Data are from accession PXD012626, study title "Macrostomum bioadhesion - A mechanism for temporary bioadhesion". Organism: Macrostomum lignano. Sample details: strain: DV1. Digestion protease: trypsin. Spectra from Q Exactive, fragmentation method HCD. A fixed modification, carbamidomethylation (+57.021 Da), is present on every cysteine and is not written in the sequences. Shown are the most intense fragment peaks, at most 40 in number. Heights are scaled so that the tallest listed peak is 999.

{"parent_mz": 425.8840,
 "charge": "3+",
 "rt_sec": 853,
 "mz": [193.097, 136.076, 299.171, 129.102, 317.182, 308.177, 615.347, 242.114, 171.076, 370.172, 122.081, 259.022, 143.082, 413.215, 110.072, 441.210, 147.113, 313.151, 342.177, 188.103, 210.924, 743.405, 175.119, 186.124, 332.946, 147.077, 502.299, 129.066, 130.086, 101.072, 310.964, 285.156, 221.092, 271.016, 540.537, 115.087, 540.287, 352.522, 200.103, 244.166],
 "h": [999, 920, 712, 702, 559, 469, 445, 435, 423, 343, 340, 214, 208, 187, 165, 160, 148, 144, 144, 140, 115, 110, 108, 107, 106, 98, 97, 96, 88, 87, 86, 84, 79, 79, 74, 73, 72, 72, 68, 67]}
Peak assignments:
y1+ 147.11
y3+ 317.18
y5+ 502.30
y6+ 615.35
y6++ 308.18
y8+ 743.41
y12+++ 352.52
b2+ 221.09
y1-H2O+ 129.10
y1-NH3+ 130.09
y2-H2O+ 186.12
y3-H2O+ 299.17
a2+ 193.10
int. GA-CO 101.07
int. AA-CO 115.09
int. GA 129.07
int. AA 143.08
int. P[Oxidation]G 171.08
int. GAA 200.10
int. P[Oxidation]GA 242.11
int. P[Oxidation]GAA 313.15
int. P[Oxidation]GAAG 370.17
int. P[Oxidation]GAAGA 441.21
immonium Y 136.08
Proposed sequence: GYP[Oxidation]GAAGAP[Oxidation]GKP[Oxidation]GK [doubtful, 35%]
Precursor neutral mass: 1274.630 Da